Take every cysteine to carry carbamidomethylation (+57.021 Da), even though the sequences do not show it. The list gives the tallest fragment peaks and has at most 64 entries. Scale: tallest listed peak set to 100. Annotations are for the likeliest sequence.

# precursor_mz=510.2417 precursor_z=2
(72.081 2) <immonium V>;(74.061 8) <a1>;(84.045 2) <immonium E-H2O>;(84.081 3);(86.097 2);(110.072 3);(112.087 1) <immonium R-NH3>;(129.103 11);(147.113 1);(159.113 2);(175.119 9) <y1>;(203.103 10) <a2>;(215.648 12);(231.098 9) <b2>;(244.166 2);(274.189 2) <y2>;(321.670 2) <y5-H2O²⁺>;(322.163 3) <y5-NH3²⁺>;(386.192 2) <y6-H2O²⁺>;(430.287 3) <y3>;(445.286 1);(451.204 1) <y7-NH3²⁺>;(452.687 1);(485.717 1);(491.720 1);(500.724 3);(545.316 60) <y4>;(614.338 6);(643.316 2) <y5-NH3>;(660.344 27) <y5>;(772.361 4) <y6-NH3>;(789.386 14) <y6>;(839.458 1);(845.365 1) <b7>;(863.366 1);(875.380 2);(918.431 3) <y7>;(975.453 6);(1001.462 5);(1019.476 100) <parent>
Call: TEEN[Deamidated]DRVR
Estimated confidence: 0.99
PTMs: deamidation on N4; Monoisotopic mass: 1018.4680 Da; Mass error: +0.9 ppm; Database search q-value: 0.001; Measured neutral mass: 1018.469 Da; Order taken from the database: none

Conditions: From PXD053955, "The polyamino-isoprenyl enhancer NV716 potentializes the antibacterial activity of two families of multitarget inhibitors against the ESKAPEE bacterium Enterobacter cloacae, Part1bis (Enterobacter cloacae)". The sample was obtained from Enterobacter cloacae. Conditions of this sample: strain: ATCC 23355; material: cell lysate; extract: streptavidin enrichment of click-labelled proteins. Peptides were generated by digestion with trypsin. These spectra were measured on Q Exactive Plus. Multiply charged fragments may be listed at their singly charged m/z, since the data were charge-deconvoluted.